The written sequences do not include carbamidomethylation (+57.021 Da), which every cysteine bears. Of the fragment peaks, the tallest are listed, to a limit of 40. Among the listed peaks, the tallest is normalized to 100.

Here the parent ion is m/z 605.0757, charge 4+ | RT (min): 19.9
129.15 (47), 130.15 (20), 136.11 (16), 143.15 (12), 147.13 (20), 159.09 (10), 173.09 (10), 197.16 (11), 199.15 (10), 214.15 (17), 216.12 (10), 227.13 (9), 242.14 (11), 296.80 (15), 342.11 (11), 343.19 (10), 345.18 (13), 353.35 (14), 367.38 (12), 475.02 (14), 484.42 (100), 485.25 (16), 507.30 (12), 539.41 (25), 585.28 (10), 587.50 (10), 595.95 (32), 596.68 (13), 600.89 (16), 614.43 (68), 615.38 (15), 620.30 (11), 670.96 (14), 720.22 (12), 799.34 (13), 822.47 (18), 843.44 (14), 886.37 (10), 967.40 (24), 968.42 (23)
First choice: LKQHLLSQELPEDWDKNPVK
Certainty: 99%
Backbone bonds with an ion: 11 of 19; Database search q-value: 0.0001; Organism: Drosophila melanogaster; Measured neutral mass: 2416.274 Da; Residues whose order the peaks leave open: L1-K2, Q3-H4, P11-D13, W14-D15, K16-V19
Annotation:
614.43	y10++
129.15	y1-H2O
595.95	b10++
539.41	b9++
147.13	y1
214.15	a2
600.89	precursor-H2O++++
475.02	b8++
670.96	y11++
799.34	y13++
507.30	b4
367.38	b6++
242.14	b2
620.30	b5
159.09	imm W
886.37	y7
585.28	y5

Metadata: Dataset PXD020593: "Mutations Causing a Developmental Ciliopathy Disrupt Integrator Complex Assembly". The study covers Drosophila melanogaster and Homo sapiens. Sample details: strain: S2. Proteins were digested with trypsin. Instrument: Orbitrap Fusion. MS2 resolution: low (0.5 m/z tolerance).